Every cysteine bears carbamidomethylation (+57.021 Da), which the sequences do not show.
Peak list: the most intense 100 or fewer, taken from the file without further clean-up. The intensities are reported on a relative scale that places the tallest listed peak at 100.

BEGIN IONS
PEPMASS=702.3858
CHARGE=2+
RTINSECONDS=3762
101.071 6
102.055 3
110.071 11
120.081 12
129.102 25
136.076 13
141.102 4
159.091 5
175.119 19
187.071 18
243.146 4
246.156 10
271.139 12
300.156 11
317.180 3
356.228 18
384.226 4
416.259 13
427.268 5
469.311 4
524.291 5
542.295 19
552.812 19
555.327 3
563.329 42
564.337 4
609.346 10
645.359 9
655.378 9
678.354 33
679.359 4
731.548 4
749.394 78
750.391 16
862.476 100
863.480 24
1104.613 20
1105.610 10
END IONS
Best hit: GELK[+114.0429]LADFGLAR (0.99)
Formula: C62H102N18O19; Monoisotopic mass: 1402.7569 Da; Mass error: +0.1 ppm; Share of listed intensity explained: 82%; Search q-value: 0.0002; Neutral mass: 1402.757 Da; Order taken from the database: G1-E2, G9-L10
Fragment assignments: 102.055 is imm E; 120.081 is imm F; 175.119 is y1; 187.071 is b2; 246.156 is y2; 300.156 is b3; 356.228 is int LK[+114.0429]; 416.259 is y4; 427.268 is int K[+114.0429]LA; 469.311 is int LK[+114.0429]L; 542.295 is b4; 552.812 is y9^2+; 563.329 is y5; 564.337 is y5 isotope; 609.346 is y10^2+; 655.378 is b5; 678.354 is y6; 679.359 is y6 isotope; 749.394 is y7; 750.391 is y7 isotope; 862.476 is y8; 863.480 is y8 isotope; 1104.613 is y9; 1105.610 is y9 isotope

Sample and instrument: Species of origin: Mus musculus. Recorded for this sample: material: macrophages; treatment: interleukin-4; extract: K-ε-GG ubiquitin remnant peptide enrichment. Digestion of the proteins employed trypsin. Instrument: Q Exactive, HCD.